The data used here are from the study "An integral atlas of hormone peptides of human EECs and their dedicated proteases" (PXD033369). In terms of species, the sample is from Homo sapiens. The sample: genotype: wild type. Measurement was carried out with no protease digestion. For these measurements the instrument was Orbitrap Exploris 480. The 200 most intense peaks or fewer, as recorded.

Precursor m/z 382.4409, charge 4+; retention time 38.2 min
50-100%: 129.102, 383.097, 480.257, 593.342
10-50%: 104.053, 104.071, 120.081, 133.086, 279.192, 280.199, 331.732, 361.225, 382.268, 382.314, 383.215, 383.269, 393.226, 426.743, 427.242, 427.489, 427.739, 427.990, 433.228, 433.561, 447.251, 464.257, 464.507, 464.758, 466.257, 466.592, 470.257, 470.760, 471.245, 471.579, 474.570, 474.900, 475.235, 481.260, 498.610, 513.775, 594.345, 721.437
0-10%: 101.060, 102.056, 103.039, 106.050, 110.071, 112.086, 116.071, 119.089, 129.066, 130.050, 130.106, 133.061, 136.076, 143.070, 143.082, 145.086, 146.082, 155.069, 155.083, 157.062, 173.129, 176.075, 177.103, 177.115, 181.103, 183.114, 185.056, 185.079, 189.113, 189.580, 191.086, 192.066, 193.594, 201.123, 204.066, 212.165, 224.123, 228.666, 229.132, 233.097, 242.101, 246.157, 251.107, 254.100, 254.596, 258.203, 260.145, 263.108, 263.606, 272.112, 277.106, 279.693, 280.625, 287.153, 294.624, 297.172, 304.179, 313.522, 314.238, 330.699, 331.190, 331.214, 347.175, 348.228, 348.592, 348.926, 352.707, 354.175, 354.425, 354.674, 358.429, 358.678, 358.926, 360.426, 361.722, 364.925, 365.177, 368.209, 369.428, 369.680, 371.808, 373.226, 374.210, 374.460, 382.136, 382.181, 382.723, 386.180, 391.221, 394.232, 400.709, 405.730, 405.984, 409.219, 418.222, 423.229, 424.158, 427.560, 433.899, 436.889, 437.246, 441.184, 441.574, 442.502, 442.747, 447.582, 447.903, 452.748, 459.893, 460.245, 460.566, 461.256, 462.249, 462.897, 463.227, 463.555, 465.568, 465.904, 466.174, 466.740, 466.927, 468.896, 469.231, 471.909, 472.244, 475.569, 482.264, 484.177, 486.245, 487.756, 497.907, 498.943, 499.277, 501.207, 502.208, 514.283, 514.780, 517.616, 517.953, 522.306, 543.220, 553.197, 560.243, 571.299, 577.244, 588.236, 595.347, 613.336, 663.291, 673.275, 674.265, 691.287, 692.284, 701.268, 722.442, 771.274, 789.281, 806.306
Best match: DNRDSSMKLSFRA - 0.99
Modifications: none | Formula: C62H103N21O22S | Calculated monoisotopic mass: 1525.7307 Da | Precursor error: +2.5 ppm | Matched intensity: 33% | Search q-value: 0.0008 | Species: Homo sapiens | Measured neutral mass: 1525.734 Da
Peak assignments:
104.053 → Imm-M
112.086 → Imm-R-NH3
120.081 → Imm-F
185.079 → b3-NH3²⁺
193.594 → b3²⁺
229.132 → y2-NH3
242.101 → b4-H2O²⁺
246.157 → y2
251.107 → b4²⁺
294.624 → b5²⁺
297.172 → y5²⁺
347.175 → internal SMK
352.707 → y6-NH3²⁺
361.225 → y6²⁺
373.226 → internal MKL
386.180 → b3
393.226 → y3
394.232 → y3 iso1
426.743 → y7²⁺
427.242 → y7²⁺ iso1
433.228 → y11³⁺
433.561 → y11³⁺ iso1
433.899 → y11³⁺ iso2
461.256 → y8-H2O²⁺
462.249 → y4-H2O
463.227 → y4-NH3
470.257 → y8²⁺
470.760 → y8²⁺ iso1
471.245 → y12³⁺
471.579 → y12³⁺ iso1
471.909 → y12³⁺ iso2
472.244 → y12³⁺ iso3
480.257 → y4
481.260 → y4 iso1
482.264 → y4 iso2
484.177 → b4-NH3
501.207 → b4
502.208 → b4 iso1
513.775 → y9²⁺
560.243 → a5
588.236 → b5
593.342 → y5
594.345 → y5 iso1
595.347 → y5 iso2
721.437 → y6
722.442 → y6 iso1
789.281 → b7-NH3
806.306 → b7